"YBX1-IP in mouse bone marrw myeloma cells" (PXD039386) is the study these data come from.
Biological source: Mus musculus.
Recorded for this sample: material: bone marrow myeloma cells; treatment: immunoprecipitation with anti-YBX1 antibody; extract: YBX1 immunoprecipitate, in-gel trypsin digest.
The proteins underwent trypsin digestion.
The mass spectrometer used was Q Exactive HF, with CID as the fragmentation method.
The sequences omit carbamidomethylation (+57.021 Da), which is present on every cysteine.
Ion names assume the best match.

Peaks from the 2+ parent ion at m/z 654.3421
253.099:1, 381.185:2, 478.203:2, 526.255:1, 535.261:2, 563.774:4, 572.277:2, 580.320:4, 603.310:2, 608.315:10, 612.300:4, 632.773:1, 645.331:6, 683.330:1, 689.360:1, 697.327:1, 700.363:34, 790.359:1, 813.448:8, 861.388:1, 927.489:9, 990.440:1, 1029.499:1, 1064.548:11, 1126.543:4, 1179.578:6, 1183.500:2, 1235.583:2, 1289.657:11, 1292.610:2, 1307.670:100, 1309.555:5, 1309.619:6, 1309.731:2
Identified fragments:
603.310 → y5
700.363 → y6
813.448 → y7
927.489 → y8
1064.548 → y9
1179.578 → y10
381.185 → b3
608.315 → b5
683.330 → y6-NH3
478.203 → b4-NH3
580.320 → a5
645.331 → precursor-H2O++
1307.670 → precursor
526.255 → internal-PGELE
Putative IDs: {"KDHNIPGELER": 0.99}
Modifications: none | Theoretical neutral mass: 1306.6630 Da | Mass error: +5.1 ppm | Matched intensity: 78% | Cleavages seen: 6 of 10 | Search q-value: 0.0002 | Source protein: Myosin-10 (Myh10, Q61879) | Location: 206-216 | Taxon: Mus musculus | Observed mass: 1306.670 Da | Order not fixed by the main ion series: G7-R11